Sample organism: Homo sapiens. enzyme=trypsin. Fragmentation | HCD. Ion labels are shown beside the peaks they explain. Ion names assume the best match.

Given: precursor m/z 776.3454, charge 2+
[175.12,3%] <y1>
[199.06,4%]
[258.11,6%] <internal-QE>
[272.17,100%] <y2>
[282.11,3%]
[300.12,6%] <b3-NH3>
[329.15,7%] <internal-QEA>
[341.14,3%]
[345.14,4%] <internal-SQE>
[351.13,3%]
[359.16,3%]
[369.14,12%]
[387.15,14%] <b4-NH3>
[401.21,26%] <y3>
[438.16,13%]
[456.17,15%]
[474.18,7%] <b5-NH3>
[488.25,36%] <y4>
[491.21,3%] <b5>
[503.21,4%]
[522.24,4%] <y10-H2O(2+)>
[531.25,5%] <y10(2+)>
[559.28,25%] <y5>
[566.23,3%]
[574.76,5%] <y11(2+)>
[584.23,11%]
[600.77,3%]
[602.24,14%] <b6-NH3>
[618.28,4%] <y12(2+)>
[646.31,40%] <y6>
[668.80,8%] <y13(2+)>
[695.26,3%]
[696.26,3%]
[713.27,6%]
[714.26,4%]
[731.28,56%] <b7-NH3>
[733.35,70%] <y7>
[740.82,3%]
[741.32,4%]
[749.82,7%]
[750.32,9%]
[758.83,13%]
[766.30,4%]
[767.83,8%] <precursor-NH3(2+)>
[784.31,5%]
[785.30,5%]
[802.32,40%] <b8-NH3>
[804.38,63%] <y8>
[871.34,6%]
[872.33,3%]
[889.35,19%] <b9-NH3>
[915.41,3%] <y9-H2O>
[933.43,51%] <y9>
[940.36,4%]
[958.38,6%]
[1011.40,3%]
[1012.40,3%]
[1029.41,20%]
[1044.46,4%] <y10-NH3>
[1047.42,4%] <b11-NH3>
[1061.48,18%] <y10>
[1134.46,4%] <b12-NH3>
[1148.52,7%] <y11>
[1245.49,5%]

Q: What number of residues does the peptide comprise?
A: 15 amino acid residues.

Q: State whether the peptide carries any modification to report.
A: No, none.

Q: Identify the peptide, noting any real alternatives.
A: QSTSSQEASSASEPR [very high]

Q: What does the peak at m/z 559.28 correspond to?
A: m/z 559.28: y5, the last 5 residues (ASEPR), charge 1+.

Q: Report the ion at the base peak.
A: You are looking at y2 at m/z 272.17, which corresponds to the last 2 residues (PR), charge 1+.

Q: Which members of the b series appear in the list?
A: b5.

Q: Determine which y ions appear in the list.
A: y1, y2, y3, y4, y5, y6, y7, y8, y9, y10, y11, y12 and y13.